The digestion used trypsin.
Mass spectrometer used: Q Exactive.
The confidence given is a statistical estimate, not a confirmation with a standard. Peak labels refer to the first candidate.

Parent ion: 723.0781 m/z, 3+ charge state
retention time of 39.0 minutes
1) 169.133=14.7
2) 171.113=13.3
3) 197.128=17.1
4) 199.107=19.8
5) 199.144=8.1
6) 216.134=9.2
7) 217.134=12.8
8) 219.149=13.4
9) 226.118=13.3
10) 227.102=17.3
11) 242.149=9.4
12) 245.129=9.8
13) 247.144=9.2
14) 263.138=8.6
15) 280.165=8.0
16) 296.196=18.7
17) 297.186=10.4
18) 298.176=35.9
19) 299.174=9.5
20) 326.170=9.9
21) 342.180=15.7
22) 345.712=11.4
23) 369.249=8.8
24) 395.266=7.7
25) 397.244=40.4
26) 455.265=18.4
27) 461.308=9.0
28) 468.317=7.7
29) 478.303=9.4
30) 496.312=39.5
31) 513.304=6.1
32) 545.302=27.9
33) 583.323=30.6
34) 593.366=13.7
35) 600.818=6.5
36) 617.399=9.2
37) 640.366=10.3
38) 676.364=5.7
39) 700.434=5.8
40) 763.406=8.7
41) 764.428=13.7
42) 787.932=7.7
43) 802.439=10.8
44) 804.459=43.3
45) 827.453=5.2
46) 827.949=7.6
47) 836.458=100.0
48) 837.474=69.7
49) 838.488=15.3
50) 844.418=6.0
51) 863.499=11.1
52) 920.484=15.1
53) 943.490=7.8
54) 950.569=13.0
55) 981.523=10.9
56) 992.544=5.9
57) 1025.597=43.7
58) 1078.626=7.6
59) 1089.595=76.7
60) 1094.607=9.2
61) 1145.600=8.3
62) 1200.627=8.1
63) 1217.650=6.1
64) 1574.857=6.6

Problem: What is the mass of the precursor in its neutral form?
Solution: 2166.212 Da, the result of (m/z minus 1.00728) times 3.

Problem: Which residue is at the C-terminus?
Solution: The residue is lysine (K).

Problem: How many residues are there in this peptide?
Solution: It has 20 residues.

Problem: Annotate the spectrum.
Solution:
461.308	y4
617.399	y6 +GV
764.428	y7 +M(ox)
863.499	y8 +V
992.544	y9 +E
1089.595	y10 +P
545.302	y10++
1217.650	y11 +Q
1574.857	y14 +PFL
787.932	y14++
836.458	y15++ +P
199.107	b2 +TP
298.176	b3 +V
397.244	b4 +V
496.312	b5 +V
593.366	b6 +P
950.569	b9 +PFL
1078.626	b10 +Q
700.434	y7-CH4SO
1025.597	y10-CH4SO
513.304	y10-CH4SO++
1200.627	y11-NH3
600.818	y11-NH3++
804.459	y15-CH4SO++
827.453	y15-H2O++
827.949	y15-NH3++
280.165	b3-H2O
478.303	b5-H2O
171.113	a2
369.249	a4
468.317	a5
169.133	internal PV-CO
197.128	internal PV
199.144	internal VV
216.134	internal SK
217.134	internal PF-CO
226.118	internal QP
227.102	internal PE
242.149	internal LQ
245.129	internal PF
296.196	internal PVV
326.170	internal PEV
342.180	internal PPF
395.266	internal PVVV
455.265	internal PPFL
583.323	internal PPFLQ

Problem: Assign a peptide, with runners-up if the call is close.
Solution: TPVVVPPFLQPEVM(ox)GVSKVK
Match probability: 95%

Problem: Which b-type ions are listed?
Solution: b2, b3, b4, b5, b6, b9 and b10.

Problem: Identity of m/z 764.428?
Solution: m/z 764.428 is identified as y7, representing the last 7 residues (MGVSKVK), charge 1+.